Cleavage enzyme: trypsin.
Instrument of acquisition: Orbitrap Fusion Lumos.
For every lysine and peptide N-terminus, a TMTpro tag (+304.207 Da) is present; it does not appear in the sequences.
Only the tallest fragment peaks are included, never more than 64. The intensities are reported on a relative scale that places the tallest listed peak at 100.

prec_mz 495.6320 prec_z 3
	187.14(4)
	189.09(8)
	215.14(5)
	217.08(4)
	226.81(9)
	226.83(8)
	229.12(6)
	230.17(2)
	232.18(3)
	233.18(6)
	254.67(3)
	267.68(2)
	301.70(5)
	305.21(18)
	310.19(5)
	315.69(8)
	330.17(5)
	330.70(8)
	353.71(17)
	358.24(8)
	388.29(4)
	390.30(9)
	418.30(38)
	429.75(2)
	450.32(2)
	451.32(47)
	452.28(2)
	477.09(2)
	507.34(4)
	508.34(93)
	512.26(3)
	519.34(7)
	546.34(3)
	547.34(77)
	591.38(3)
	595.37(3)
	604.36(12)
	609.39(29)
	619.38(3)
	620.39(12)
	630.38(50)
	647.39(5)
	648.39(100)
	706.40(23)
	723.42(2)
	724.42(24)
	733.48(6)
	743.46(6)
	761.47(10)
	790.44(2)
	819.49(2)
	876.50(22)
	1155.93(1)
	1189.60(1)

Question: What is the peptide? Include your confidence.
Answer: LETLDTGK
Probability: 99%

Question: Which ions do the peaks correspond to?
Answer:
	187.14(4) TL-CO internal
	189.09(8) DT-CO internal
	215.14(5) TL internal
	217.08(4) DT internal
	226.81(9) n/a
	226.83(8) n/a
	229.12(6) LD internal
	230.17(2) n/a
	232.18(3) n/a
	233.18(6) n/a
	254.67(3) y2^2
	267.68(2) n/a
	301.70(5) n/a
	305.21(18) tag ion
	310.19(5) n/a
	315.69(8) n/a
	330.17(5) TLD internal
	330.70(8) n/a
	353.71(17) y4-H2O^2
	358.24(8) n/a
	388.29(4) n/a
	390.30(9) a1
	418.30(38) b1
	429.75(2) n/a
	450.32(2) n/a
	451.32(47) y1
	452.28(2) n/a
	477.09(2) n/a
	507.34(4) n/a
	508.34(93) y2
	512.26(3) n/a
	519.34(7) a2
	546.34(3) n/a
	547.34(77) b2
	591.38(3) y3-H2O
	595.37(3) n/a
	604.36(12) n/a
	609.39(29) y3
	619.38(3) n/a
	620.39(12) a3
	630.38(50) b3-H2O
	647.39(5) n/a
	648.39(100) b3
	706.40(23) y4-H2O
	723.42(2) n/a
	724.42(24) y4
	733.48(6) a4
	743.46(6) b4-H2O
	761.47(10) b4
	790.44(2) n/a
	819.49(2) y5-H2O
	876.50(22) b5
	1155.93(1) n/a
	1189.60(1) n/a

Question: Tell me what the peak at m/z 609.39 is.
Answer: The m/z 609.39 peak is y3, meaning the last 3 residues (TGK), charge 1+.

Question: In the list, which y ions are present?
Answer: y1, y2, y3 and y4.

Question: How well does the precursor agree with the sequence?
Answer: Theoretical m/z = 495.6320, thus error = -0.1 ppm.